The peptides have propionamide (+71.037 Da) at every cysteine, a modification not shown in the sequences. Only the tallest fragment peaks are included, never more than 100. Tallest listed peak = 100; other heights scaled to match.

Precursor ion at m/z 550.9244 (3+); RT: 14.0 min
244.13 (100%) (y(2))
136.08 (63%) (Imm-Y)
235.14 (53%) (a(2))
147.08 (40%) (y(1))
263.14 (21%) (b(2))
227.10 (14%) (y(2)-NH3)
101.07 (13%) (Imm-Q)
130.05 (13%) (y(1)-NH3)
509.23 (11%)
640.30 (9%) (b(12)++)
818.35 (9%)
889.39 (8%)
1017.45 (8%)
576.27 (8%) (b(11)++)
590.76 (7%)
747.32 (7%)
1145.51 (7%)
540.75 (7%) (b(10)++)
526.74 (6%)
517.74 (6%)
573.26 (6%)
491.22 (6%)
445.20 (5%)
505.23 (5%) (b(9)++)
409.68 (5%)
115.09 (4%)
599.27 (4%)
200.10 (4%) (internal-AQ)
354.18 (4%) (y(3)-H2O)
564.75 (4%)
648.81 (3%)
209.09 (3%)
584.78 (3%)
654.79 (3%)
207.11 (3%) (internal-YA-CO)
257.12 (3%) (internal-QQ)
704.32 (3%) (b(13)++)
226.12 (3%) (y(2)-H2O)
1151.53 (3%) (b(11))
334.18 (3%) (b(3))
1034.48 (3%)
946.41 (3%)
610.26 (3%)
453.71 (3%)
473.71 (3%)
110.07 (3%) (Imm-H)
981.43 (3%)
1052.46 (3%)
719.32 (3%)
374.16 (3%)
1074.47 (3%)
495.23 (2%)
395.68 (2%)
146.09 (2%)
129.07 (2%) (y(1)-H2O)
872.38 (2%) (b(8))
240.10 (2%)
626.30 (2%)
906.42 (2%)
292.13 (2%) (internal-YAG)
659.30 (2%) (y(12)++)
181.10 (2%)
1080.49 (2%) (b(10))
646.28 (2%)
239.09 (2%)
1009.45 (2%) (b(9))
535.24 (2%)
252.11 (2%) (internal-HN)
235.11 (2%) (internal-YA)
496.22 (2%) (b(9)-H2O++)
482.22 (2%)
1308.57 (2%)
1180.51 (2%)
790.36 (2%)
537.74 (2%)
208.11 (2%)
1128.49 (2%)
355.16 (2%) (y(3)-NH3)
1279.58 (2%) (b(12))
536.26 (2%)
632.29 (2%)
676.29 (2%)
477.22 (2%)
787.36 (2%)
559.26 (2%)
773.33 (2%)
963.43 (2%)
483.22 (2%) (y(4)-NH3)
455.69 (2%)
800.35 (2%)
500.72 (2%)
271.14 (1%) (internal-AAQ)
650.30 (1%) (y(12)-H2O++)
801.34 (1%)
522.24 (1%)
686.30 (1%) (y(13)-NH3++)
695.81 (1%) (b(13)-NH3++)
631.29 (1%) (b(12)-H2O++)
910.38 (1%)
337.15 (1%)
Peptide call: VYAGTEHNHAAQQPQ
ID confidence: very strong
PTMs: none; Theoretical neutral mass: 1649.7546 Da; Mass error: -2.0 ppm; Backbone bonds with an ion: 9 of 14; Measured neutral mass: 1649.751 Da; Cleavage: one end was not made by the enzyme

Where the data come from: Digested with trypsin. Instrument for these spectra: Q Exactive.